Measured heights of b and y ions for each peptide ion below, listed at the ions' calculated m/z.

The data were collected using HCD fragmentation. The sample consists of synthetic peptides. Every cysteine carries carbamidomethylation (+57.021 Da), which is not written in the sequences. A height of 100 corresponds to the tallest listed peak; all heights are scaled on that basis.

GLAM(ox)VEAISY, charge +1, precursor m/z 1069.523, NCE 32
171.113; 9 b2
242.150; 66 b3
269.113; 11 y2
382.197; 3 y3
389.185; 93 b4
488.254; 47 b5
617.296; 48 b6
688.333; 100 b7
801.417; 19 b8
888.450; 4 b9

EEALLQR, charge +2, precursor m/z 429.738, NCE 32
175.119; 26 y1
259.092; 10 b2
265.176; 2 y4^2+
303.178; 39 y2
330.130; 4 b3
416.262; 100 y3
529.346; 43 y4
600.383; 67 y5
729.425; 6 y6

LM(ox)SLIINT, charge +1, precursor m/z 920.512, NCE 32
234.108; 7 y2
261.127; 49 b2
347.193; 4 y3
348.159; 67 b3
460.277; 2 y4
461.243; 100 b4
574.327; 47 b5
687.411; 9 b6
801.454; 2 b7

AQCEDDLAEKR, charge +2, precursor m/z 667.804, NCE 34
175.119; 28 y1
200.103; 48 b2
303.214; 32 y2
360.134; 11 b3
366.206; 2 y6^2+
423.719; 1 y7^2+
432.257; 13 y3
503.294; 24 y4
568.256; 31 y9^2+
616.378; 37 y5
632.285; 4 y10^2+
731.405; 32 y6
846.432; 44 y7
975.474; 41 y8
1135.505; 100 y9

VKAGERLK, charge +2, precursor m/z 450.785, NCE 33
147.113; 6 y1
228.171; 6 b2
299.208; 2 b3
337.203; 4 y6^2+
401.251; 26 y7^2+
416.298; 3 y3
602.362; 19 y5
673.399; 100 y6
801.494; 8 y7

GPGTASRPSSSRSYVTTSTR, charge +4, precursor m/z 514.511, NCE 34
155.081; 8 b2
175.119; 4 y1
212.103; 3 b3
464.246; 2 y4
557.952; 5 y15^3+
565.294; 3 y5
581.631; 17 y16^3+
615.313; 16 y17^3+
634.321; 100 y18^3+
664.362; 1 y6
666.672; 2 y19^3+
714.857; 8 y13^2+
914.458; 1 y8

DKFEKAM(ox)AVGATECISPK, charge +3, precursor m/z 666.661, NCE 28
147.113; 7 y1
244.129; 22 b2
244.166; 27 y2
331.198; 22 y3
391.198; 9 b3
417.705; 5 y7^2+
433.707; 4 b7^2+
444.282; 4 y4
469.226; 16 b8^2+
518.760; 21 b9^2+
520.240; 13 b4
531.268; 3 y10^2+
547.271; 6 b10^2+
582.790; 5 b11^2+
604.312; 13 y5
633.313; 4 b12^2+
648.335; 6 b5
697.835; 2 b13^2+
733.355; 15 y6
739.871; 12 y14^2+
777.850; 3 b14^2+
804.392; 15 y15^2+
834.403; 33 y7
866.408; 3 b7
877.926; 60 y16^2+
905.440; 14 y8
937.445; 7 b8
962.461; 100 y9
1061.530; 11 y10
1093.535; 2 b10
1132.567; 7 y11

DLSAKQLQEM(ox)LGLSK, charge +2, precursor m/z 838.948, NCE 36
147.113; 32 y1
229.118; 81 b2
234.145; 100 y2
316.150; 55 b3
347.229; 23 y3
387.187; 14 b4
397.210; 7 y7^2+
404.250; 76 y4
507.267; 14 b9^2+
515.282; 10 b5
517.334; 42 y5
580.784; 3 b10^2+
643.341; 44 b6
645.858; 12 y11^2+
664.370; 19 y6
681.376; 7 y12^2+
724.893; 3 y13^2+
756.425; 22 b7
781.435; 3 y14^2+
793.412; 17 y7
884.484; 11 b8
921.471; 19 y8
1013.526; 11 b9
1034.555; 27 y9
1160.562; 6 b10
1162.614; 19 y10
1290.709; 12 y11
1361.746; 2 y12

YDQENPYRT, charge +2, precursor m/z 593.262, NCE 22
276.167; 18 y2
279.098; 24 b2
407.156; 24 b3
439.230; 6 y3
454.217; 37 y7^2+
511.731; 4 y8^2+
533.733; 73 b8^2+
536.199; 26 b4
536.283; 100 y4
650.242; 19 b5
779.368; 44 y6
907.427; 32 y7
910.358; 5 b7
1022.454; 20 y8

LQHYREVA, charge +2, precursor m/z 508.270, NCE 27
189.123; 2 y2
242.150; 29 b2
349.690; 1 b5^2+
379.209; 14 b3
387.698; 87 y6^2+
414.212; 25 b6^2+
451.728; 10 y7^2+
463.746; 39 b7^2+
474.267; 8 y4
542.272; 2 b4
637.330; 34 y5
774.389; 100 y6
827.416; 7 b6
902.448; 6 y7